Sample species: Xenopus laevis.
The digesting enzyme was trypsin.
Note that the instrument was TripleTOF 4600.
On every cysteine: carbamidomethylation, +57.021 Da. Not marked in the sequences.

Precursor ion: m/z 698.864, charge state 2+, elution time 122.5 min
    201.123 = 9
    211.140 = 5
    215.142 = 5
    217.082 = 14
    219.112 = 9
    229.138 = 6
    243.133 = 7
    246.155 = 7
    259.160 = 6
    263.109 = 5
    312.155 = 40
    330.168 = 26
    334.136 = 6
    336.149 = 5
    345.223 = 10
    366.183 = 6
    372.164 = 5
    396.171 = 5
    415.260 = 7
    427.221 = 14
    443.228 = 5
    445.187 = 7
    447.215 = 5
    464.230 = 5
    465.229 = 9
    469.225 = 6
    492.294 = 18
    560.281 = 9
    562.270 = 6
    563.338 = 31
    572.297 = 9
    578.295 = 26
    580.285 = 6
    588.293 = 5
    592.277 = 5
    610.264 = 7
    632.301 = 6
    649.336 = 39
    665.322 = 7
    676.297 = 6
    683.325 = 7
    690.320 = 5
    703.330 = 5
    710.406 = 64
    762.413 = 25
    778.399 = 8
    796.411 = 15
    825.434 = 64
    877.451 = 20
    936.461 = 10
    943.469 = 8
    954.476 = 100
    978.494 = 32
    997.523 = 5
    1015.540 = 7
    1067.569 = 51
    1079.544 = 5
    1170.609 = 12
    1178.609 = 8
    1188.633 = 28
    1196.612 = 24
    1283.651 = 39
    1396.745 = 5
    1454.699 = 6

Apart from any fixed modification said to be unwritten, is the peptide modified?
No, nothing to report.

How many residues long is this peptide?
It contains 12 residues.

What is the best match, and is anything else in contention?
ISEIEDFAFVAR 99%

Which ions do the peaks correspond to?
m/z 246.155: y2
m/z 345.223: y3
m/z 492.294: y4
m/z 563.338: y5
m/z 710.406: y6
m/z 825.434: y7
m/z 954.476: y8
m/z 1067.569: y9
m/z 1196.612: y10
m/z 1283.651: y11
m/z 201.123: b2
m/z 330.168: b3
m/z 572.297: b5
m/z 936.461: y8-H2O
m/z 469.225: y8-NH3 2+
m/z 1178.609: y10-H2O
m/z 312.155: b3-H2O
m/z 217.082: int. SE
m/z 366.183: int. FAF

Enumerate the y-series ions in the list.
y2, y3, y4, y5, y6, y7, y8, y9, y10 and y11.